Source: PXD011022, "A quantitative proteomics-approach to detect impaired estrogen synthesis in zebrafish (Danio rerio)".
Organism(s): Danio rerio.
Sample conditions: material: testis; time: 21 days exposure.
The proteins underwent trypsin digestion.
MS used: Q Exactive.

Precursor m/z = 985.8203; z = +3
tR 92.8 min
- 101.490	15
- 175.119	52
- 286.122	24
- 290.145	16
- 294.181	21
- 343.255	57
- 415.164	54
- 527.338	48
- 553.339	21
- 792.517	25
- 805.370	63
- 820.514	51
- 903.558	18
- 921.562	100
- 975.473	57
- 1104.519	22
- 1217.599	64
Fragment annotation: 175.119 y1, 290.145 y2, 805.370 y7, 975.473 y9, 1104.519 y10, 1217.599 y11, 343.255 b1, 527.338 b3, 820.514 b6, 921.562 b7, 903.558 b7-18, 792.517 a6, 286.122 internal PGM, 294.181 internal PPV, 415.164 internal PGME
Proposed peptide: (tmt)-LPSPPVTPGMEC(cam)SGVIEAVGEEVTDR 0.90
Modified residues: a TMT 6/10/11-plex tag on the N-terminus and carbamidomethylation on C12; Elemental formula: C123[13C]4H208N31[15N]O44S2; Mass error: -6.0 ppm; Intensity explained: 95%; Protein match: Synaptic vesicle membrane protein VAT-1 homolog (vat1, Q8JFV8); Position in protein: 125-150; Protein's organism: Danio rerio; Measured neutral mass: 2954.439 Da